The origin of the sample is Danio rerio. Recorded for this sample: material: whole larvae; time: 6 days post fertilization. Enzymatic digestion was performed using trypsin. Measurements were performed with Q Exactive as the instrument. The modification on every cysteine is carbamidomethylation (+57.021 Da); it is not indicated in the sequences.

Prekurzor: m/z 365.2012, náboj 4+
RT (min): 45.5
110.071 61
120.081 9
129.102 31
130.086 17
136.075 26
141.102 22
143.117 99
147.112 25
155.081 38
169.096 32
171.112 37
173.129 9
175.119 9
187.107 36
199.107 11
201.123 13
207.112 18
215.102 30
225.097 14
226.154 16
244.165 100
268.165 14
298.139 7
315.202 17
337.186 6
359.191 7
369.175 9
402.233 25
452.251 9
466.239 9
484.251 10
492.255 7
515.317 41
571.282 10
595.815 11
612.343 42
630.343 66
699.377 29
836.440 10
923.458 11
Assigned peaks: 147.11 (y1 +K), 359.19 (y3 +PD), 612.34 (y5 +PR), 699.38 (y6 +S), 836.44 (y7 +H), 923.46 (y8 +S), 595.82 (y11(2+) +PGL), 171.11 (b2 +VA), 268.17 (b3 +P), 129.10 (y1-H2O), 130.09 (y1-NH3), 143.12 (a2), 452.25 (PPGLS internal), 466.24 (PRPD internal), 492.26 (PGLSH internal), 110.07 (H immonium)
Best hit: VAPPGLSHSPRPDK
Confidence in the match: 0.98
Error: -2.0 ppm | Bond coverage: 8 of 13 | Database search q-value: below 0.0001 | Taxon: Danio rerio | Observed mass: 1456.776 Da | Order taken from the database: V1-A2, P4-L6, P10-R11, P12-D13